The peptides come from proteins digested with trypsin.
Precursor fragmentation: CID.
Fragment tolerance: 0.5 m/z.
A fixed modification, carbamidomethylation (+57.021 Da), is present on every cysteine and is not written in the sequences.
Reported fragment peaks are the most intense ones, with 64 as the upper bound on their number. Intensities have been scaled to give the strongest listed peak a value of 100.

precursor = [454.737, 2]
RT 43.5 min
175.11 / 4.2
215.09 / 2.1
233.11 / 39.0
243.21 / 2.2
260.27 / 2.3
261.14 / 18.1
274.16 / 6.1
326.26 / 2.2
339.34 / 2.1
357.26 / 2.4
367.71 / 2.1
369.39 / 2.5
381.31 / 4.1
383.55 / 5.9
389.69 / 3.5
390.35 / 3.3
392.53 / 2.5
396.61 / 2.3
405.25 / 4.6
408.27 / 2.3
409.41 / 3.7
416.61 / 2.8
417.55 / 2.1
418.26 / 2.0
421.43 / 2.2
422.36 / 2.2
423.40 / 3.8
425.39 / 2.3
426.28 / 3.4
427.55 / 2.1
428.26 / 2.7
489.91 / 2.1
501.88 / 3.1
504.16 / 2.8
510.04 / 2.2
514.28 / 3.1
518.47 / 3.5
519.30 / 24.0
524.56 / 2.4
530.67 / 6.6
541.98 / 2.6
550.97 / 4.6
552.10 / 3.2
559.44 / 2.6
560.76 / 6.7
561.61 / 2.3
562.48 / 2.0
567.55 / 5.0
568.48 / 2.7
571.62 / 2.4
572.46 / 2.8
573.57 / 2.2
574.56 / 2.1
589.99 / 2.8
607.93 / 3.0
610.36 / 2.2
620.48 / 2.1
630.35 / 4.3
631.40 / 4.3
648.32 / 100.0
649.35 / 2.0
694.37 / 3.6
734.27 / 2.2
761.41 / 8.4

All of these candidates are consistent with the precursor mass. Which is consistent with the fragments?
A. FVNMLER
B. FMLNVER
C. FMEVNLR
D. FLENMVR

Candidate D: FLENMVR. Tally of matched b and y ions: 6 for A, 6 for B, 6 for C and 12 for D.

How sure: confident
Explained peaks: 648.32: y5 | 233.11: a2 | 519.30: y4 | 261.14: b2 | 761.41: y6 | 274.16: y2 | 405.25: y3 | 630.35: y5-H2O | 175.11: y1 | 504.16: b4 | 734.27: b6 | 243.21: b2-H2O | 649.35: y5 isotope